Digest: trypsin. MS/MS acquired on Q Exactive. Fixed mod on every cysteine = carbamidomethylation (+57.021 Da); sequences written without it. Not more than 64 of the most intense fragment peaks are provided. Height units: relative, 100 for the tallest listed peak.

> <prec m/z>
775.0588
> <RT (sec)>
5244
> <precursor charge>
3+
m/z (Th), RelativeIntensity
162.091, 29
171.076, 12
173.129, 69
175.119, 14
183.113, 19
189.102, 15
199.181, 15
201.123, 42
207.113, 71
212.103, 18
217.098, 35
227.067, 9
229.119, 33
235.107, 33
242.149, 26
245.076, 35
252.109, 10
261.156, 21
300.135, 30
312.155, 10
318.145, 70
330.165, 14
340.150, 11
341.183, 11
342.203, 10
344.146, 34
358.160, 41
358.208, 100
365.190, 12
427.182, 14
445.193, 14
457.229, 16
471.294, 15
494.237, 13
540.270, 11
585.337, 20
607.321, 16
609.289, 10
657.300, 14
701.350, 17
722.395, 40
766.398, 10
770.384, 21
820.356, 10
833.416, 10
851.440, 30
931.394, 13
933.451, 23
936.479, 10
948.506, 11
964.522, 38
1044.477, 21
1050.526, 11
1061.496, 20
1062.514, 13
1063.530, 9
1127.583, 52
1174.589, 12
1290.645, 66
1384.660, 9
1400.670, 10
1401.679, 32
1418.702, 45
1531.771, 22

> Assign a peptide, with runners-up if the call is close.
FSTVEDLIQYYLEHNLPNK, 0.99

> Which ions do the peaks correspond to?
358.208 y3 | 207.113 a2 | 318.145 b3-H2O | 173.129 internal TV-CO | 1290.645 y10 | 1127.583 y9 | 1418.702 y11 | 201.123 internal TV | 358.160 internal EDL | 722.395 y6 | 964.522 y8 | 217.098 b2-H2O | 245.076 internal ED | 344.146 internal VED | 229.119 internal VE | 235.107 b2 | 1401.679 y11-NH3 | 851.440 y7 | 242.149 internal IQ | 261.156 y2 | 585.337 y5 | 183.113 internal TV-H2O | 212.103 internal PN | 701.350 y11-NH3^2+ | 457.229 internal VEDL | 471.294 y4 | 330.165 internal TVE | 445.193 internal TVED | 494.237 internal LEHN | 365.190 internal HNL | 340.150 internal EDL-H2O | 341.183 y3-NH3 | 342.203 internal DLI | 252.109 internal HN | 312.155 internal TVE-H2O | 766.398 y12^2+ | 227.067 internal ED-H2O